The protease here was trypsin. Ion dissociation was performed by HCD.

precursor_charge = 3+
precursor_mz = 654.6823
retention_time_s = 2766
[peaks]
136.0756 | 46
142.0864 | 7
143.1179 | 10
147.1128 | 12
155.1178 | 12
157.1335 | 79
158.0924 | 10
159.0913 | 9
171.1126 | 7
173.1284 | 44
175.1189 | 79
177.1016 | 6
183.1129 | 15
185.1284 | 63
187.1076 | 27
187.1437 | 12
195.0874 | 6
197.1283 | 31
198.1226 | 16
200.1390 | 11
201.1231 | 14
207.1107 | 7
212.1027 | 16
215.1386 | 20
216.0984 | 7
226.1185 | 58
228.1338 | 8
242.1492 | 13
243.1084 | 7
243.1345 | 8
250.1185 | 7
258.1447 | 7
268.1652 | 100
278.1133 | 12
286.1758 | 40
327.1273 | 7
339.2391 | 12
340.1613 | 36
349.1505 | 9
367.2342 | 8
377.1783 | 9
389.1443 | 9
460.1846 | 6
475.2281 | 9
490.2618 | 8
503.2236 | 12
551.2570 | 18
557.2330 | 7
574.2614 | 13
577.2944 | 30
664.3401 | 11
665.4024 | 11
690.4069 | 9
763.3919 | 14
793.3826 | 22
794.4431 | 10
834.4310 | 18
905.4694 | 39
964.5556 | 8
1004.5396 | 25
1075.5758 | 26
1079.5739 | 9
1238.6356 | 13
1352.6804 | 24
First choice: ALTVPQNYAVAAK(+58.01)SLSDR (prob. 75%); else other (prob. 25%)
Peak annotations:
m/z 136.0756: imm Y
m/z 143.1179: int. AV-28
m/z 157.1335: a2
m/z 158.0924: y1-17
m/z 171.1126: int. AV
m/z 173.1284: int. TV-28
m/z 175.1189: y1
m/z 183.1129: int. TV-18
m/z 185.1284: b2
m/z 187.1437: int. LT-28
m/z 197.1283: int. VP
m/z 198.1226: int. PQ-28
m/z 201.1231: int. TV
m/z 215.1386: int. LT
m/z 226.1185: int. PQ
m/z 242.1492: int. AVA
m/z 243.1084: int. QN
m/z 250.1185: int. NY-28
m/z 258.1447: int. AK(+58.01)
m/z 268.1652: b3-18
m/z 278.1133: int. NY
m/z 286.1758: b3
m/z 340.1613: int. PQN
m/z 349.1505: int. NYA
m/z 367.2342: b4-18
m/z 377.1783: y3
m/z 490.2618: y4
m/z 503.2236: int. PQNY
m/z 574.2614: int. PQNYA
m/z 577.2944: y5
m/z 763.3919: y6
m/z 834.4310: y7
m/z 905.4694: y8
m/z 1004.5396: y9
m/z 1075.5758: y10
m/z 1238.6356: y11
m/z 1352.6804: y12